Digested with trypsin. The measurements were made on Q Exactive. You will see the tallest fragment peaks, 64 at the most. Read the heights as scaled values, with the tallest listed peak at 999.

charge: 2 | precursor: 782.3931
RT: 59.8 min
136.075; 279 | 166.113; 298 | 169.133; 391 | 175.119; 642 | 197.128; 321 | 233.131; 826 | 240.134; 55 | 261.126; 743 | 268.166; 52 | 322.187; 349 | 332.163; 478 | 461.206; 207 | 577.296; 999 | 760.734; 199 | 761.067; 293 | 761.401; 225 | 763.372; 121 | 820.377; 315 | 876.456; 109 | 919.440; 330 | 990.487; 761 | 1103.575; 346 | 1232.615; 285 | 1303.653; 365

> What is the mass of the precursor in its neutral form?
By the relation M = (m/z − 1.00728) × 2, M is 1562.772 Da.

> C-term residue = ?
That is lysine (K).

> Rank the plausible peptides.
M(ox)LAELAVNEPEGFK [99%]

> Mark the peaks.
197.13 = b2-64, 233.13 = a2, 261.13 = b2, 268.17 = b3-64, 332.16 = b3, 461.21 = b4, 577.30 = y5, 820.38 = y7, 919.44 = y8, 990.49 = y9, 1103.58 = y10, 1232.62 = y11, 1303.65 = y12

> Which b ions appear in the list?
b2, b3 and b4.

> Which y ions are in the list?
y5, y7, y8, y9, y10, y11 and y12.

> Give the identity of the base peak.
That peak, m/z 577.296, is y5: the last 5 residues (PEGFK), charge 1+.